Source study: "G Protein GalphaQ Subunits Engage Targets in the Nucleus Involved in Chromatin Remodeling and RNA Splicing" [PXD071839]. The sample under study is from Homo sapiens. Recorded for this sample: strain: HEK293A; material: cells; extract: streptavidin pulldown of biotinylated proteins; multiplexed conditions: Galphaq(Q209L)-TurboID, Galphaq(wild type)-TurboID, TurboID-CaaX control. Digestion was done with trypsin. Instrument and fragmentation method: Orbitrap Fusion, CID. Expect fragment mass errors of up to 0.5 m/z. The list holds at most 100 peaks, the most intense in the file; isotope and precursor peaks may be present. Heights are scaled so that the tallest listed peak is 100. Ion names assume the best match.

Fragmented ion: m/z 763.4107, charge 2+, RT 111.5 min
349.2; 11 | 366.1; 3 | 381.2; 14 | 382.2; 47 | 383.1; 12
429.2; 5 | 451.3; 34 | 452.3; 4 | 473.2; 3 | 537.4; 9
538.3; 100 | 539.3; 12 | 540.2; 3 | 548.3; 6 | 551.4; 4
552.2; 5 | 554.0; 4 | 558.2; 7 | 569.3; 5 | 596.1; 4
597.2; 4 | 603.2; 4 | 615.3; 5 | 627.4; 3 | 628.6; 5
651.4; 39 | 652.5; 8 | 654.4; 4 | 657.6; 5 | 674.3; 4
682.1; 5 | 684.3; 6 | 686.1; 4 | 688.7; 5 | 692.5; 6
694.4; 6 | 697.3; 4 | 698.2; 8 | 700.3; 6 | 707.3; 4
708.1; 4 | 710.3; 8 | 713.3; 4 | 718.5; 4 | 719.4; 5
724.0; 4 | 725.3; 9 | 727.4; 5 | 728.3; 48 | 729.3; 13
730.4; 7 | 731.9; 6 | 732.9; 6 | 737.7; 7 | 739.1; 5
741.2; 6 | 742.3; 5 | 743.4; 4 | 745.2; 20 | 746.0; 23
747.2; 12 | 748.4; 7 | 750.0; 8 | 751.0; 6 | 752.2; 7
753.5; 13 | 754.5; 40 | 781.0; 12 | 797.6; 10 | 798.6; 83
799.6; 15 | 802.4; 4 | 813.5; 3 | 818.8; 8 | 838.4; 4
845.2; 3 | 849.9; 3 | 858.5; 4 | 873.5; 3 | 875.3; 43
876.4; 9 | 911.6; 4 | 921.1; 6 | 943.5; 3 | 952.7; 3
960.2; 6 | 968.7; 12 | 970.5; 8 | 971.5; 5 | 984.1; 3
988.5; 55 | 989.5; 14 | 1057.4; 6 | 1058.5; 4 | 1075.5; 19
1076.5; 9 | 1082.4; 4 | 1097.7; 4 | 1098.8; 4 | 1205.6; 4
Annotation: 451.3 y1, 538.3 y2, 651.4 y3, 798.6 y4, 911.6 y5, 968.7 y6, 1097.7 y7, 429.2 b4, 558.2 b5, 615.3 b6, 728.3 b7, 875.3 b8, 988.5 b9, 1075.5 b10, 597.2 b6-H2O, 710.3 b7-H2O, 970.5 b9-H2O, 754.5 precursor-H2O++, 452.3 y1 isotope, 539.3 y2 isotope, 652.5 y3 isotope, 729.3 b7 isotope, 799.6 y4 isotope, 876.4 b8 isotope, 971.5 b9-H2O isotope, 989.5 b9 isotope, 1076.5 b10 isotope
First choice: DPTDEGIFISK[TMTpro] [99%]
PTMs: a TMTpro tag on K11 | Molecular formula: C62[13C]7H109N13[15N]2O23 | Cleavages seen: 7 of 10 | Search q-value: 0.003 | Organism: Homo sapiens | Order not shown by the fragments: D1-D4